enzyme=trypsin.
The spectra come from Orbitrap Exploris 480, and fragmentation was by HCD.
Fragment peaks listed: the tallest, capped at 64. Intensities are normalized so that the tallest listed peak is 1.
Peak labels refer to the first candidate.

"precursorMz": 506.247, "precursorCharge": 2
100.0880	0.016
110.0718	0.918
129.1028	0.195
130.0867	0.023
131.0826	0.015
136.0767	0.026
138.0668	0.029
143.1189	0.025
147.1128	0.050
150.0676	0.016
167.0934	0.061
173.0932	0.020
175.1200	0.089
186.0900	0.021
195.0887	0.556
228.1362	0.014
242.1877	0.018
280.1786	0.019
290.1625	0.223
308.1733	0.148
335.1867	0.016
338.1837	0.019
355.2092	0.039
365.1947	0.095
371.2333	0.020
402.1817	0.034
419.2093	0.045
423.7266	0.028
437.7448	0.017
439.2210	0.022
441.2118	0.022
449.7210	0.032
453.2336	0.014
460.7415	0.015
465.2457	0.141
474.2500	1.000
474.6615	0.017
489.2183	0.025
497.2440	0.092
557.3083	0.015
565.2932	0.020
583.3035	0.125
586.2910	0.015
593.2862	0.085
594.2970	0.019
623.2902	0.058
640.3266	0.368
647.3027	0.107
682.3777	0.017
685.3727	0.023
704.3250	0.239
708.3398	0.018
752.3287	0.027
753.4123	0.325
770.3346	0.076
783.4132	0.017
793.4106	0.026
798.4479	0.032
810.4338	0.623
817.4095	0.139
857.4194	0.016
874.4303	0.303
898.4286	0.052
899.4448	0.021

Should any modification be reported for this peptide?
Yes: oxidation on M8.

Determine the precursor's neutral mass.
With 1.00728 as the proton mass, (m/z − 1.00728) × 2 = 1010.479 Da.

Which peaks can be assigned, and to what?
110.0718 -> imm(H), 167.0934 -> a2+, 175.1200 -> y1+, 195.0887 -> b2+, 228.1362 -> internal GLG, 280.1786 -> a3+, 290.1625 -> b3-H2O+, 308.1733 -> b3+, 355.2092 -> y3-CH4SO+, 365.1947 -> b4+, 402.1817 -> y3-NH3+, 419.2093 -> y3+, 474.2500 -> precursor-CH4SO++, 497.2440 -> precursor-H2O++, 565.2932 -> a6+, 583.3035 -> y5-CH4SO+, 593.2862 -> b6+, 640.3266 -> y6-CH4SO+, 647.3027 -> y5+, 704.3250 -> y6+, 753.4123 -> y7-CH4SO+, 810.4338 -> y8-CH4SO+, 817.4095 -> y7+, 874.4303 -> y8+

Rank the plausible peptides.
HGLGPMPM[Oxidation]R - almost certain, 99%

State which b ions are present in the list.
b2, b3, b4 and b6.